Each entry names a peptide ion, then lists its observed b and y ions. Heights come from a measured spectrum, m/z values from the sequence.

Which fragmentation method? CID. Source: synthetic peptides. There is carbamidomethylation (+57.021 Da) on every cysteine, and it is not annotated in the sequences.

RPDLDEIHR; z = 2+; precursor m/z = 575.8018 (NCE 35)
x 175.12, rel_int 14, ion y1+
x 254.16, rel_int 31, ion b2+
x 312.18, rel_int 3, ion y2+
x 369.19, rel_int 58, ion b3+
x 425.26, rel_int 33, ion y3+
x 482.27, rel_int 28, ion b4+
x 488.75, rel_int 11, ion b8++
x 497.75, rel_int 17, ion y8++
x 554.30, rel_int 100, ion y4+
x 597.30, rel_int 69, ion b5+
x 669.33, rel_int 8, ion y5+
x 726.34, rel_int 33, ion b6+
x 782.42, rel_int 89, ion y6+
x 839.43, rel_int 17, ion b7+
x 897.44, rel_int 53, ion y7+
x 976.48, rel_int 56, ion b8+
x 994.50, rel_int 31, ion y8+

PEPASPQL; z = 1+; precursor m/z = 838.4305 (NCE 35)
x 324.16, rel_int 3, ion b3+
x 357.21, rel_int 31, ion y3+
x 395.19, rel_int 2, ion b4+
x 444.25, rel_int 8, ion y4+
x 482.22, rel_int 25, ion b5+
x 579.28, rel_int 3, ion b6+
x 612.34, rel_int 100, ion y6+
x 707.34, rel_int 34, ion b7+
x 741.38, rel_int 2, ion y7+

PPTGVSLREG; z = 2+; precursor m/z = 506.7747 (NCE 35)
x 195.11, rel_int 3, ion b2+
x 281.15, rel_int 2, ion y5++
x 296.16, rel_int 4, ion b3+
x 330.69, rel_int 2, ion y6++
x 353.18, rel_int 3, ion b4+
x 361.18, rel_int 4, ion y3+
x 404.74, rel_int 15, ion b8++
x 409.72, rel_int 4, ion y8++
x 452.25, rel_int 10, ion b5+
x 458.25, rel_int 100, ion y9++
x 469.26, rel_int 30, ion b9++
x 474.27, rel_int 8, ion y4+
x 539.28, rel_int 3, ion b6+
x 561.30, rel_int 38, ion y5+
x 652.37, rel_int 2, ion b7+
x 660.37, rel_int 8, ion y6+
x 717.39, rel_int 35, ion y7+
x 818.44, rel_int 34, ion y8+
x 915.49, rel_int 41, ion y9+

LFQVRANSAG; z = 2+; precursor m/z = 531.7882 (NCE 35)
x 234.11, rel_int 12, ion y3+
x 261.16, rel_int 29, ion b2+
x 348.15, rel_int 4, ion y4+
x 358.22, rel_int 2, ion b6++
x 389.22, rel_int 27, ion b3+
x 401.71, rel_int 23, ion y8++
x 415.24, rel_int 8, ion b7++
x 419.19, rel_int 10, ion y5+
x 458.75, rel_int 33, ion b8++
x 475.25, rel_int 17, ion y9++
x 488.29, rel_int 19, ion b4+
x 494.27, rel_int 73, ion b9++
x 575.29, rel_int 31, ion y6+
x 644.39, rel_int 19, ion b5+
x 674.36, rel_int 50, ion y7+
x 715.42, rel_int 17, ion b6+
x 802.42, rel_int 100, ion y8+
x 829.47, rel_int 31, ion b7+
x 916.50, rel_int 15, ion b8+
x 949.48, rel_int 4, ion y9+

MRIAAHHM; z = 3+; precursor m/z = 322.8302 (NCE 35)
x 150.06, rel_int 32, ion y1+
x 201.12, rel_int 6, ion b3++
x 212.59, rel_int 23, ion y3++
x 236.64, rel_int 16, ion b4++
x 248.11, rel_int 23, ion y4++
x 272.16, rel_int 8, ion b5++
x 283.63, rel_int 11, ion y5++
x 287.12, rel_int 29, ion y2+
x 288.15, rel_int 23, ion b2+
x 340.69, rel_int 23, ion b6++
x 401.23, rel_int 48, ion b3+
x 409.22, rel_int 99, ion b7++
x 418.22, rel_int 100, ion y7++
x 424.18, rel_int 43, ion y3+
x 472.27, rel_int 29, ion b4+
x 495.21, rel_int 42, ion y4+
x 543.31, rel_int 12, ion b5+
x 566.25, rel_int 7, ion y5+
x 680.37, rel_int 11, ion b6+

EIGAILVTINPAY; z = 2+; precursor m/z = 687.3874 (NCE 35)
x 350.17, rel_int 20, ion y3+
x 464.21, rel_int 30, ion y4+
x 484.28, rel_int 20, ion b5+
x 597.36, rel_int 80, ion b6+
x 678.35, rel_int 100, ion y6+
x 696.43, rel_int 90, ion b7+
x 777.41, rel_int 10, ion y7+
x 890.50, rel_int 30, ion y8+
x 910.56, rel_int 30, ion b9+
x 1024.60, rel_int 30, ion b10+
x 1192.69, rel_int 10, ion b12+

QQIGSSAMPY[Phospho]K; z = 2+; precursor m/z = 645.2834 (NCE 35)
x 257.12, rel_int 3, ion b2+
x 370.21, rel_int 3, ion b3+
x 390.14, rel_int 4, ion y2+
x 460.68, rel_int 1, ion y8++
x 487.20, rel_int 100, ion y3+
x 514.26, rel_int 2, ion b5+
x 517.22, rel_int 20, ion y9++
x 581.25, rel_int 9, ion y10++
x 601.29, rel_int 7, ion b6+
x 618.24, rel_int 23, ion y4+
x 672.33, rel_int 1, ion b7+
x 689.27, rel_int 7, ion y5+
x 776.30, rel_int 14, ion y6+
x 803.37, rel_int 9, ion b8+
x 863.34, rel_int 6, ion y7+
x 900.42, rel_int 1, ion b9+
x 920.36, rel_int 26, ion y8+
x 1033.44, rel_int 10, ion y9+
x 1143.45, rel_int 2, ion b10+

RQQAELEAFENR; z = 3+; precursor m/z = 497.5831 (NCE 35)
x 283.14, rel_int 6, ion y4++
x 289.16, rel_int 8, ion y2+
x 307.16, rel_int 3, ion b5++
x 318.66, rel_int 7, ion y5++
x 363.70, rel_int 13, ion b6++
x 383.18, rel_int 5, ion y6++
x 413.23, rel_int 2, ion b3+
x 418.20, rel_int 23, ion y3+
x 428.22, rel_int 41, ion b7++
x 439.72, rel_int 9, ion y7++
x 463.74, rel_int 100, ion b8++
x 484.26, rel_int 2, ion b4+
x 537.27, rel_int 22, ion b9++
x 565.27, rel_int 46, ion y4+
x 601.79, rel_int 15, ion b10++
x 613.31, rel_int 14, ion b5+
x 636.31, rel_int 28, ion y5+
x 658.82, rel_int 4, ion b11++
x 726.39, rel_int 7, ion b6+
x 765.35, rel_int 9, ion y6+
x 855.43, rel_int 8, ion b7+
x 878.44, rel_int 2, ion y7+
x 926.47, rel_int 5, ion b8+

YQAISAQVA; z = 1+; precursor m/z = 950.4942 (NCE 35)
x 363.17, rel_int 3, ion b3+
x 475.25, rel_int 3, ion y5+
x 476.25, rel_int 4, ion b4+
x 563.28, rel_int 2, ion b5+
x 588.34, rel_int 3, ion y6+
x 634.32, rel_int 12, ion b6+
x 659.37, rel_int 5, ion y7+
x 762.38, rel_int 24, ion b7+
x 861.45, rel_int 100, ion b8+

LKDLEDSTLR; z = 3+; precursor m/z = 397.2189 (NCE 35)
x 175.12, rel_int 13, ion y1+
x 195.13, rel_int 4, ion y3++
x 238.65, rel_int 17, ion y4++
x 242.19, rel_int 13, ion b2+
x 288.20, rel_int 70, ion y2+
x 296.16, rel_int 35, ion y5++
x 300.17, rel_int 100, ion b5++
x 357.69, rel_int 78, ion b6++
x 389.25, rel_int 74, ion y3+
x 401.20, rel_int 4, ion b7++
x 451.73, rel_int 9, ion b8++
x 470.30, rel_int 13, ion b4+
x 474.74, rel_int 13, ion y8++
x 476.28, rel_int 65, ion y4+
x 538.78, rel_int 30, ion y9++
x 591.31, rel_int 78, ion y5+
x 599.34, rel_int 39, ion b5+
x 714.37, rel_int 13, ion b6+

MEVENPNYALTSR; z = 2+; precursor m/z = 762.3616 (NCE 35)
x 261.09, rel_int 9, ion b2+
x 262.15, rel_int 3, ion y2+
x 360.16, rel_int 10, ion b3+
x 363.20, rel_int 12, ion y3+
x 461.24, rel_int 3, ion y8++
x 476.28, rel_int 12, ion y4+
x 489.20, rel_int 10, ion b4+
x 518.26, rel_int 4, ion y9++
x 547.32, rel_int 19, ion y5+
x 603.24, rel_int 19, ion b5+
x 632.32, rel_int 14, ion y11++
x 696.84, rel_int 2, ion y12++
x 700.30, rel_int 2, ion b6+
x 710.38, rel_int 7, ion y6+
x 814.34, rel_int 2, ion b7+
x 824.43, rel_int 5, ion y7+
x 921.48, rel_int 100, ion y8+
x 977.40, rel_int 8, ion b8+
x 1035.52, rel_int 48, ion y9+
x 1048.44, rel_int 5, ion b9+
x 1161.52, rel_int 8, ion b10+
x 1164.56, rel_int 23, ion y10+
x 1262.57, rel_int 2, ion b11+
x 1263.63, rel_int 12, ion y11+

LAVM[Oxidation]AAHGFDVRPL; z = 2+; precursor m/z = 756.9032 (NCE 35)
x 229.15, rel_int 2, ion y2+
x 385.26, rel_int 6, ion y3+
x 431.23, rel_int 2, ion b4+
x 470.75, rel_int 2, ion y8++
x 484.32, rel_int 100, ion y4+
x 502.27, rel_int 2, ion b5+
x 541.79, rel_int 1, ion y10++
x 573.31, rel_int 4, ion b6+
x 599.35, rel_int 7, ion y5+
x 615.31, rel_int 10, ion y11++
x 642.83, rel_int 19, ion b12++
x 664.84, rel_int 15, ion y12++
x 691.36, rel_int 3, ion b13++
x 700.36, rel_int 8, ion y13++
x 710.37, rel_int 16, ion b7+
x 746.42, rel_int 4, ion y6+
x 767.39, rel_int 2, ion b8+
x 803.44, rel_int 34, ion y7+
x 914.46, rel_int 5, ion b9+
x 940.50, rel_int 33, ion y8+
x 1011.54, rel_int 16, ion y9+
x 1029.48, rel_int 82, ion b10+
x 1082.57, rel_int 9, ion y10+
x 1128.55, rel_int 7, ion b11+
x 1229.61, rel_int 2, ion y11+
x 1284.65, rel_int 2, ion b12+

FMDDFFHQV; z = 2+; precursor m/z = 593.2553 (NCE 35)
x 246.14, rel_int 2, ion y2+
x 279.12, rel_int 21, ion b2+
x 383.20, rel_int 18, ion y3+
x 394.14, rel_int 11, ion b3+
x 509.17, rel_int 13, ion b4+
x 519.72, rel_int 4, ion y8++
x 530.27, rel_int 29, ion y4+
x 534.72, rel_int 15, ion b8++
x 656.24, rel_int 11, ion b5+
x 677.34, rel_int 16, ion y5+
x 792.37, rel_int 15, ion y6+
x 803.31, rel_int 9, ion b6+
x 907.39, rel_int 100, ion y7+
x 940.37, rel_int 5, ion b7+
x 1038.43, rel_int 6, ion y8+
x 1068.42, rel_int 1, ion b8+